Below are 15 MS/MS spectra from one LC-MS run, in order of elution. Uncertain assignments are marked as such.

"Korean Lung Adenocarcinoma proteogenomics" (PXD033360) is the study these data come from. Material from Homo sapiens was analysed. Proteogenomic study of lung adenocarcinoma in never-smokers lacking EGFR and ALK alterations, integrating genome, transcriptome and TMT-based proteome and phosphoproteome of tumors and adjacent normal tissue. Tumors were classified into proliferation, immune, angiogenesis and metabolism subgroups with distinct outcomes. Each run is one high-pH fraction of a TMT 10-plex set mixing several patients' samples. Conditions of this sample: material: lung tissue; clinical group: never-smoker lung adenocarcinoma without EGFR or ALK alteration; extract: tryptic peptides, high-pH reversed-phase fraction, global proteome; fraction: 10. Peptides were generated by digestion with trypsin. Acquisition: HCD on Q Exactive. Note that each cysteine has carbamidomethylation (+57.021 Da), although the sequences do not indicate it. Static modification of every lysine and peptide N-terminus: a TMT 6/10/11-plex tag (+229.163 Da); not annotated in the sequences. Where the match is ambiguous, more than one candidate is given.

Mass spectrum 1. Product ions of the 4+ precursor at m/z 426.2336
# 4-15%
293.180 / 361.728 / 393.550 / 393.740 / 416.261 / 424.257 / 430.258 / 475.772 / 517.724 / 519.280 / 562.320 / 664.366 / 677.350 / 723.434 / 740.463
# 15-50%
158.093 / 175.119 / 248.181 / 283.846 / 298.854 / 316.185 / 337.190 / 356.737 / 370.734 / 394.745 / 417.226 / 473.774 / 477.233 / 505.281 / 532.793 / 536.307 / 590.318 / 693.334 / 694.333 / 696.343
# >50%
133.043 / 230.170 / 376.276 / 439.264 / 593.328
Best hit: IRGPSHCAGCK via the M+1 peak, probability 0.99
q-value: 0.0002 | Taxon: Homo sapiens | Stretches of unproven order: I1-S5
Assigned peaks:
* 133.043 = Imm-C(cam)
* 230.170 = tag ion
* 293.180 = b_6(3+)
* 361.728 = b_5-18(2+)
* 370.734 = b_5(2+)
* 376.276 = y_1
* 430.258 = b_6-18(2+)
* 439.264 = b_6(2+)
* 519.280 = b_7(2+)
* 536.307 = y_2
* 593.328 = y_3
* 664.366 = y_4
* 723.434 = b_5-17
* 740.463 = b_5

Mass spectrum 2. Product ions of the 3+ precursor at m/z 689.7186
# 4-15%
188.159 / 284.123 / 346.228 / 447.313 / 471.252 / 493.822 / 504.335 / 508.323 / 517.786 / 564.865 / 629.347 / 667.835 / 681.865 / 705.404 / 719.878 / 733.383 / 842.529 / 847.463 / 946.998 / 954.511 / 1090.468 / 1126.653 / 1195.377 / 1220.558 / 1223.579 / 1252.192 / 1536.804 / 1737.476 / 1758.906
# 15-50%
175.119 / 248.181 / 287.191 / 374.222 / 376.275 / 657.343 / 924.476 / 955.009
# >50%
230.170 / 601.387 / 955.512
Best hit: GSPGEAGRPGEAGLPGAK via the M+1 peak, probability 0.99
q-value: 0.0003 | Taxon: Homo sapiens | Stretches of unproven order: P3-E5, A6-R8, P9-E11, A12-L14
Assigned peaks:
* 230.170 = tag ion
* 284.123 = internal-PGE
* 287.191 = b_1
* 346.228 = a_2
* 374.222 = b_2
* 376.275 = y_1
* 447.313 = y_2
* 471.252 = b_8(2+)
* 504.335 = y_3
* 601.387 = y_4
* 629.347 = a_5
* 657.343 = b_5
* 667.835 = b_13-18(2+)
* 705.404 = y_13(2+)
* 733.383 = b_14(2+)
* 842.529 = y_7
* 924.476 = b_8-17

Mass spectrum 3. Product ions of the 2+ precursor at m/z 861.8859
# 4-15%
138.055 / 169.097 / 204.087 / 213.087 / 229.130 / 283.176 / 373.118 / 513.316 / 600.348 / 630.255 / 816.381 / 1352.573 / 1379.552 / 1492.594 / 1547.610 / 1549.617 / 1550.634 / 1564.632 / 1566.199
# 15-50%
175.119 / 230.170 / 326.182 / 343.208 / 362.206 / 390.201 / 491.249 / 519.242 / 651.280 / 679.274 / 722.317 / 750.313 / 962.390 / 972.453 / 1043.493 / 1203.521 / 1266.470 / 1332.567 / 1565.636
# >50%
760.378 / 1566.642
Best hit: CECAPDCSGLPAR via the M+1 peak, probability 0.99
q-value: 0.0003 | Taxon: Homo sapiens | Stretches of unproven order: P5-D6, P11-A12
Assigned peaks:
* 169.097 = internal-AP
* 175.119 = y_1
* 213.087 = internal-PD
* 229.130 = y_2-17
* 230.170 = tag ion
* 326.182 = y_3-17
* 343.208 = y_3
* 362.206 = a_1
* 373.118 = internal-PDC
* 390.201 = b_1
* 491.249 = a_2
* 513.316 = y_5
* 519.242 = b_2
* 600.348 = y_6
* 630.255 = internal-PDCSGL
* 651.280 = a_3
* 679.274 = b_3
* 722.317 = a_4
* 750.313 = b_4
* 760.378 = y_7
* 962.390 = b_6
* 972.453 = y_9
* 1043.493 = y_10
* 1203.521 = y_11
* 1266.470 = b_9
* 1332.567 = y_12
* 1379.552 = b_10

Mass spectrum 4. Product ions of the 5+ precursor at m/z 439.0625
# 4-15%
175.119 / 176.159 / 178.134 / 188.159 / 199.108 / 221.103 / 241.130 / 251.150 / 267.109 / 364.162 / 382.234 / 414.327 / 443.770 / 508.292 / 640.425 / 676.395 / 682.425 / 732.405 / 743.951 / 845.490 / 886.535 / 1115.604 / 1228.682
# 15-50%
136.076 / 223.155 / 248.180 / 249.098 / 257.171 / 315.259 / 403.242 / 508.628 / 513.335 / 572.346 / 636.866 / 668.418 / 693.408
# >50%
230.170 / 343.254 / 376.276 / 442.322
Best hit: LVPEHIETRPLYHK via the M+1 peak, probability 0.99
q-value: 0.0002 | Taxon: Homo sapiens | Stretches of unproven order: P3-E4, T8-R9, P10-L11
Assigned peaks:
* 136.076 = Imm-Y
* 223.155 = internal-HI-28
* 230.170 = tag ion
* 249.098 = internal-EH-18
* 251.150 = internal-HI
* 257.171 = y_2(2+)
* 267.109 = internal-EH
* 315.259 = a_1
* 343.254 = b_1
* 364.162 = internal-PEH
* 376.276 = y_1
* 403.242 = b_5(2+)
* 414.327 = a_2
* 442.322 = b_2
* 443.770 = y_5(2+)
* 508.292 = y_10(3+)
* 508.628 = y_10(3+)+i
* 513.335 = y_2
* 572.346 = y_7(2+)
* 636.866 = y_8(2+)
* 640.425 = a_4
* 668.418 = b_4
* 676.395 = y_3
* 693.408 = y_9(2+)
* 886.535 = y_5

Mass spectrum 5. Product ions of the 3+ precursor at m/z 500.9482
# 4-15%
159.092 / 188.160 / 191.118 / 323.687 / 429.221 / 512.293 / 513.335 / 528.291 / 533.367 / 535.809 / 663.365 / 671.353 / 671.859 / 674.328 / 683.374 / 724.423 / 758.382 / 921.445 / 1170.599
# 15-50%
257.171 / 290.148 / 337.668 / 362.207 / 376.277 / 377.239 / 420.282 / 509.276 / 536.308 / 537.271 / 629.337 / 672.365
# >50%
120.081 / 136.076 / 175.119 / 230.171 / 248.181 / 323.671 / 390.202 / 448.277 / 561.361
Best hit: FAIYETVRDR via the M+2 peak, probability 0.99
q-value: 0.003 | Taxon: Homo sapiens | Stretches of unproven order: T6-R8
Assigned peaks:
* 120.081 = Imm-F
* 136.076 = Imm-Y
* 175.119 = y_1
* 230.171 = tag ion
* 290.148 = y_2
* 323.687 = y_5(2+)
* 377.239 = b_1
* 420.282 = a_2
* 429.221 = y_3-17
* 448.277 = b_2
* 528.291 = y_4-17
* 533.367 = a_3
* 561.361 = b_3
* 629.337 = y_5-17
* 724.423 = b_4
* 758.382 = y_6-17
* 921.445 = y_7-17

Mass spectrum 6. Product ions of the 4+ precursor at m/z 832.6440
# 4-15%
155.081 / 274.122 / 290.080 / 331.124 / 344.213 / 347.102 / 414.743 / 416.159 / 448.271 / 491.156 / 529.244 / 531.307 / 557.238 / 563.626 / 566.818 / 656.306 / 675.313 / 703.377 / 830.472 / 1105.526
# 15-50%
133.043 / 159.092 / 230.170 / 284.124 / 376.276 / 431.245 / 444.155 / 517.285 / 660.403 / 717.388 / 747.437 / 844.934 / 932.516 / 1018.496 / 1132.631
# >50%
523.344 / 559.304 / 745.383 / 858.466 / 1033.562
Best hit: NSQWICSNEECPGECLVTGQSHFK via the M+2 peak, probability 0.98
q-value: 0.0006 | Taxon: Homo sapiens | Stretches of unproven order: N8-C11, P12-E14, C15-L16, G19-Q20
Assigned peaks:
* 133.043 = Imm-C(cam)
* 155.081 = internal-PG
* 159.092 = Imm-W
* 230.170 = tag ion
* 274.122 = internal-IC
* 284.124 = internal-PGE
* 290.080 = internal-EC
* 331.124 = internal-SNE
* 344.213 = b_1
* 347.102 = internal-GEC
* 376.276 = y_1
* 431.245 = b_2
* 444.155 = internal-ECPG
* 491.156 = internal-CSNE
* 517.285 = y_7(2+)
* 523.344 = y_2
* 531.307 = a_3
* 557.238 = internal-PGECL
* 559.304 = b_3
* 563.626 = y_13(3+)
* 566.818 = y_8(2+)
* 656.306 = internal-PGECLV
* 660.403 = y_3
* 703.377 = y_10(2+)
* 717.388 = a_4
* 745.383 = b_4
* 747.437 = y_4
* 830.472 = a_5
* 844.934 = y_13(2+)
* 858.466 = b_5
* 932.516 = y_6
* 1018.496 = b_6
* 1033.562 = y_7
* 1105.526 = b_7
* 1132.631 = y_8

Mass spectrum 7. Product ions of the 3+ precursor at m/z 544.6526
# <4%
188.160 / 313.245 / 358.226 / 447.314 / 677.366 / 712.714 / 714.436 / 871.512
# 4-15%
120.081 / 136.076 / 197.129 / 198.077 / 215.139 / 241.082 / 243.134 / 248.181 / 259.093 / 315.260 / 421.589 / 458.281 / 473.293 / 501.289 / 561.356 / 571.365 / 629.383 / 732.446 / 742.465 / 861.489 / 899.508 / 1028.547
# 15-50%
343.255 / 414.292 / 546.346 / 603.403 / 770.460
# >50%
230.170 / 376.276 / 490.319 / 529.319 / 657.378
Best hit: IADQLEELNK via the M+1 peak, probability 0.99
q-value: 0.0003 | Taxon: Homo sapiens | Stretches of unproven order: none
Assigned peaks:
* 215.139 = internal-LE-28
* 230.170 = tag ion
* 241.082 = internal-EE-18
* 243.134 = internal-LE
* 259.093 = internal-EE
* 315.260 = a_1
* 343.255 = b_1
* 376.276 = y_1
* 414.292 = b_2
* 473.293 = y_2-17
* 490.319 = y_2
* 529.319 = b_3
* 603.403 = y_3
* 629.383 = a_4
* 657.378 = b_4
* 714.436 = y_4-18
* 732.446 = y_4
* 742.465 = a_5
* 770.460 = b_5
* 861.489 = y_5
* 871.512 = a_6
* 899.508 = b_6
* 1028.547 = b_7

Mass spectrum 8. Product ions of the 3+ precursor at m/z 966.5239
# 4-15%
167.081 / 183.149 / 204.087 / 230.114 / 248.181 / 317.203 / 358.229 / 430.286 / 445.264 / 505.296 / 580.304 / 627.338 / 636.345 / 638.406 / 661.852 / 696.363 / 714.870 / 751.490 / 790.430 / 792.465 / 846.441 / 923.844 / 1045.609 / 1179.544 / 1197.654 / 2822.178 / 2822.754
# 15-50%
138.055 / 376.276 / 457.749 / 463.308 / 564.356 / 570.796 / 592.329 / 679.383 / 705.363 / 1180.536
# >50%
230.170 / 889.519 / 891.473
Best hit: QFSPTM[+15.9949]SPTLSSITQGVPLDTSK via the M+1 peak, probability 0.85
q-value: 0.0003 | Taxon: Homo sapiens | Stretches of unproven order: P4-T5, M6-Q15, G16-V17
Assigned peaks:
* 230.114 = internal-TQ
* 230.170 = tag ion
* 358.229 = b_1
* 376.276 = y_1
* 445.264 = y_6(2+)
* 463.308 = y_2
* 505.296 = b_2
* 564.356 = y_3
* 592.329 = b_3
* 679.383 = y_4
* 790.430 = b_5
* 792.465 = y_5
* 889.519 = y_6
* 1045.609 = y_8

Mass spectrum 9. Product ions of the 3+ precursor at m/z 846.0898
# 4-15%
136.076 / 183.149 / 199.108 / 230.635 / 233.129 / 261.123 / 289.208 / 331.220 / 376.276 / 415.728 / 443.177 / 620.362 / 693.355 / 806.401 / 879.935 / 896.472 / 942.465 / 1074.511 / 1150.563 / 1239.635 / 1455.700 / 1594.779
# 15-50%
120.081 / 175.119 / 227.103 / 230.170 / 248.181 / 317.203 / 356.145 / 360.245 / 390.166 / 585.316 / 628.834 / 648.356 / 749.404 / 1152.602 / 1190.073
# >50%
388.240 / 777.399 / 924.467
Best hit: SAPYEFPEESPIEQLEERR via the M+1 peak, probability 0.99
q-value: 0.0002 | Taxon: Homo sapiens | Stretches of unproven order: P3-Y4, P7-E8, P11-E13, Q14-E16
Assigned peaks:
* 120.081 = Imm-F
* 136.076 = Imm-Y
* 175.119 = y_1
* 199.108 = internal-PE-28
* 227.103 = internal-PE
* 230.170 = tag ion
* 230.635 = y_3(2+)
* 233.129 = internal-PY-28
* 261.123 = internal-PY
* 289.208 = a_1
* 317.203 = b_1
* 331.220 = y_2
* 356.145 = internal-PEE
* 360.245 = a_2
* 388.240 = b_2
* 390.166 = internal-PYE
* 415.728 = y_6(2+)
* 443.177 = internal-PEES
* 585.316 = y_9(2+)
* 620.362 = a_4
* 628.834 = y_10(2+)
* 648.356 = b_4
* 693.355 = y_11(2+)
* 749.404 = a_5
* 777.399 = b_5
* 806.401 = y_13(2+)
* 879.935 = y_14(2+)
* 896.472 = a_6
* 924.467 = b_6
* 942.465 = y_7-17
* 1074.511 = y_17(2+)
* 1150.563 = b_8
* 1152.602 = y_9-17
* 1239.635 = y_10-17
* 1594.779 = y_13-17

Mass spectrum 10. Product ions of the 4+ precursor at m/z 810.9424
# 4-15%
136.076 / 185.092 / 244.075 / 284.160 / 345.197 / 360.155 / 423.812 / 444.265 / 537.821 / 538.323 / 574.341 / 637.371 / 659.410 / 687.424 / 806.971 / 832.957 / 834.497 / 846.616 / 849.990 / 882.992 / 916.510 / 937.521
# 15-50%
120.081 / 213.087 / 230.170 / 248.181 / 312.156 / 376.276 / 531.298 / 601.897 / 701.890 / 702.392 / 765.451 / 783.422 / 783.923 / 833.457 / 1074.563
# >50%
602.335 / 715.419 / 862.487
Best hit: DVSALFPDVVNCM[+15.9949]QTDNLELKK via the M+1 peak, probability 0.85
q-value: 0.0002 | Taxon: Homo sapiens | Stretches of unproven order: P7-D8, V9-T15, N17-E19, L20-K21
Assigned peaks:
* 120.081 = Imm-F
* 185.092 = internal-PD-28
* 213.087 = internal-PD
* 230.170 = tag ion
* 312.156 = internal-PDV
* 345.197 = b_1
* 360.155 = internal-FPD
* 376.276 = y_1
* 423.812 = y_3(2+)
* 444.265 = b_2
* 531.298 = b_3
* 574.341 = a_4
* 601.897 = y_6(2+)
* 602.335 = b_4
* 659.410 = y_7(2+)
* 687.424 = a_5
* 715.419 = b_5
* 765.451 = y_9-17(2+)
* 834.497 = a_6
* 846.616 = y_3
* 862.487 = b_6
* 1074.563 = b_8

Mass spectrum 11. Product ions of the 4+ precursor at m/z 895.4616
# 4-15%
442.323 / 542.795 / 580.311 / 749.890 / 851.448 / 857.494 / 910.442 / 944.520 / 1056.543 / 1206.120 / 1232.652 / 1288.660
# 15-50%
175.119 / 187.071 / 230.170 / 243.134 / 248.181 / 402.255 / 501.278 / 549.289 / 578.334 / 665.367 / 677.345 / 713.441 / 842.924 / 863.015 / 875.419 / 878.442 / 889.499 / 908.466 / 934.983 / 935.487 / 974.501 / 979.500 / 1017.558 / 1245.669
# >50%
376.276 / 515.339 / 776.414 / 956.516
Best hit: TALPTSGSSAGELELLAGEVPARSP[+15.9949]GAFDMSGVR via the M+3 peak, probability 0.80; else TALPTSGSSAGELELLAGEVPARSPGAFDM[+15.9949]SGVR via the M+3 peak, probability 0.05; else TALPTSGSSAGELELLAGEVP[+15.9949]ARSPGAFDMSGVR via the M+3 peak, probability 0.05
Positional isomers that this scan does not fully resolve.
Taxon: Homo sapiens
Assigned peaks for the first candidate:
* 175.119 = y_1
* 230.170 = tag ion
* 402.255 = b_2
* 515.339 = b_3
* 713.441 = b_5
* 857.494 = b_7
* 910.442 = y_18(2+)
* 944.520 = b_8
* 1288.660 = b_12

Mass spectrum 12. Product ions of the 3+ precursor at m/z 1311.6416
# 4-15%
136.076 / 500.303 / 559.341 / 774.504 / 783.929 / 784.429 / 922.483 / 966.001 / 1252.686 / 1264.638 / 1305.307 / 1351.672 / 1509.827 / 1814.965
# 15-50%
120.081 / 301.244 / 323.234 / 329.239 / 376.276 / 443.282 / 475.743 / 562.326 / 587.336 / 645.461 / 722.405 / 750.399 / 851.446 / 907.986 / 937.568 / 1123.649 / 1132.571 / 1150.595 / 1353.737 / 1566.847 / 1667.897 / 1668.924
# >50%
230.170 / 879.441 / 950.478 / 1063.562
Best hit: VNGSYEALSGGSTSEGFEDFTGGVTEWYELRK via the M+2 peak, probability 0.99
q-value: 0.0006 | Taxon: Homo sapiens | Stretches of unproven order: T13-D19, G23-V24, L30-R31
Assigned peaks:
* 120.081 = Imm-F
* 136.076 = Imm-Y
* 230.170 = tag ion
* 301.244 = a_1
* 323.234 = y_3(2+)
* 329.239 = b_1
* 376.276 = y_1
* 443.282 = b_2
* 500.303 = b_3
* 559.341 = a_4
* 562.326 = y_6(2+)
* 587.336 = b_4
* 645.461 = y_3
* 722.405 = a_5
* 750.399 = b_5
* 774.504 = y_4
* 783.929 = y_11(2+)
* 784.429 = y_11(2+)+i
* 851.446 = a_6
* 879.441 = b_6
* 907.986 = y_13(2+)
* 922.483 = a_7
* 937.568 = y_5
* 950.478 = b_7
* 1063.562 = b_8
* 1123.649 = y_6
* 1150.595 = b_9
* 1252.686 = y_7
* 1264.638 = b_11
* 1305.307 = parent-17(3+)
* 1351.672 = b_12
* 1353.737 = y_8
* 1509.827 = y_10
* 1566.847 = y_11
* 1667.897 = y_12
* 1814.965 = y_13

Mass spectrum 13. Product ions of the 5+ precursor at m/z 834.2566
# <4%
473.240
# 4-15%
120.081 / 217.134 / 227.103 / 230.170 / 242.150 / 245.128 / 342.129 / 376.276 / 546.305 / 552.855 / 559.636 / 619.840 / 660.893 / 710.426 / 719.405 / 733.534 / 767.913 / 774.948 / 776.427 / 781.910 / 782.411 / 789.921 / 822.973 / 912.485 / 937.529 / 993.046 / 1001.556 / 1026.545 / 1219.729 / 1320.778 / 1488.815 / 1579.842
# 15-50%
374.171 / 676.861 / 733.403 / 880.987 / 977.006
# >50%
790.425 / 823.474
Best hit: LTRPGSSYFNLNPFEVLQIDPEVTDEEIKK via the M+1 peak, probability 0.95
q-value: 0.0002 | Taxon: Homo sapiens | Stretches of unproven order: L1-Y8, P13-F14, E26-I28
Assigned peaks:
* 120.081 = Imm-F
* 217.134 = internal-PF-28
* 227.103 = internal-PE
* 230.170 = tag ion
* 242.150 = internal-LQ
* 245.128 = internal-PF
* 342.129 = internal-DPE
* 374.171 = internal-PFE
* 376.276 = y_1
* 473.240 = internal-PFEV
* 546.305 = b_8(2+)
* 552.855 = y_5(2+)
* 619.840 = b_9(2+)
* 660.893 = y_7(2+)
* 676.861 = b_10(2+)
* 710.426 = y_8(2+)
* 733.403 = b_11(2+)
* 733.534 = y_2
* 774.948 = y_9(2+)
* 781.910 = b_12-17(2+)
* 782.411 = b_12-17(2+)+i
* 790.425 = b_12(2+)
* 823.474 = y_10(2+)
* 880.987 = y_11(2+)
* 912.485 = b_14(2+)
* 937.529 = y_12(2+)
* 977.006 = b_15(2+)
* 993.046 = y_13-17(2+)
* 1001.556 = y_13(2+)
* 1026.545 = b_16(2+)
* 1219.729 = y_6
* 1320.778 = y_7
* 1579.842 = b_12

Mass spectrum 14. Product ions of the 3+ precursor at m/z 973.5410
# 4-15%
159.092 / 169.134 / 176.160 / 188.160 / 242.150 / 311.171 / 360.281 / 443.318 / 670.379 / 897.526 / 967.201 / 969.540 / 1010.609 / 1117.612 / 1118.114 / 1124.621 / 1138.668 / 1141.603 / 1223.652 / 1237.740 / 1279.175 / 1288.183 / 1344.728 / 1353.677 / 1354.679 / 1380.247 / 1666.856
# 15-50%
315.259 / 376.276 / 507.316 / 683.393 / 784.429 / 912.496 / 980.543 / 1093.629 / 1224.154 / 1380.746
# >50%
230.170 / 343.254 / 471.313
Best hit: IQPDTIIQVWREDIPVNYMK via the M+2 peak, probability 0.99
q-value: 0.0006 | Taxon: Homo sapiens | Stretches of unproven order: P3-D4, T5-I6, W10-D13, P15-N17
Assigned peaks:
* 159.092 = Imm-W
* 230.170 = tag ion
* 242.150 = internal-IQ
* 311.171 = internal-PVN
* 315.259 = a_1
* 343.254 = b_1
* 376.276 = y_1
* 443.318 = a_2
* 471.313 = b_2
* 507.316 = y_2
* 670.379 = y_3
* 683.393 = b_4
* 897.526 = b_6
* 912.496 = b_13(2+)
* 967.201 = parent-17(3+)
* 980.543 = y_6
* 1010.609 = b_7
* 1093.629 = y_7
* 1117.612 = y_16(2+)
* 1118.114 = y_16(2+)+i
* 1138.668 = b_8
* 1223.652 = y_18(2+)
* 1224.154 = y_18(2+)+i
* 1237.740 = b_9
* 1279.175 = y_19-17(2+)

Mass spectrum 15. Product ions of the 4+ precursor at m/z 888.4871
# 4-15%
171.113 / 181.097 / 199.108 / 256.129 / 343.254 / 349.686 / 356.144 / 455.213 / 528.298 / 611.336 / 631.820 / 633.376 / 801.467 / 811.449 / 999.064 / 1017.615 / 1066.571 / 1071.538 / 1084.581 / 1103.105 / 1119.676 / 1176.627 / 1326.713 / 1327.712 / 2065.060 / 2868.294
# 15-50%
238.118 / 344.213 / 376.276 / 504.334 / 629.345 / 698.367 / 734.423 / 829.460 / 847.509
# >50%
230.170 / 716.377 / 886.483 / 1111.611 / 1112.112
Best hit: NPSTSLGPTLEPEEVVNRLMHGILTEQK via the M+3 peak, probability 0.75; else NPSTSLGPTLEPEEVVN[+0.9840]RLMHGILTEQK via the M+2 peak, probability 0.25
Either deamidation, or the instrument picked a heavier isotope.
Taxon: Homo sapiens
Assigned peaks for the first candidate:
* 171.113 = internal-LG
* 181.097 = internal-PT-18
* 199.108 = internal-PT
* 230.170 = tag ion
* 238.118 = internal-GPT-18
* 256.129 = internal-GPT
* 344.213 = b_1
* 356.144 = internal-EPE
* 376.276 = y_1
* 455.213 = internal-PEEV
* 504.334 = y_2
* 528.298 = b_3
* 611.336 = b_4-18
* 629.345 = b_4
* 633.376 = y_3
* 698.367 = b_5-18
* 716.377 = b_5
* 734.423 = y_4
* 801.467 = a_6
* 811.449 = b_6-18
* 829.460 = b_6
* 847.509 = y_5
* 886.483 = b_7
* 1017.615 = y_7
* 1066.571 = b_9-18
* 1084.581 = b_9
* 1103.105 = y_17-17(2+)
* 1111.611 = y_17(2+)
* 1112.112 = y_17(2+)+i
* 1326.713 = b_11
* 1327.712 = b_11+i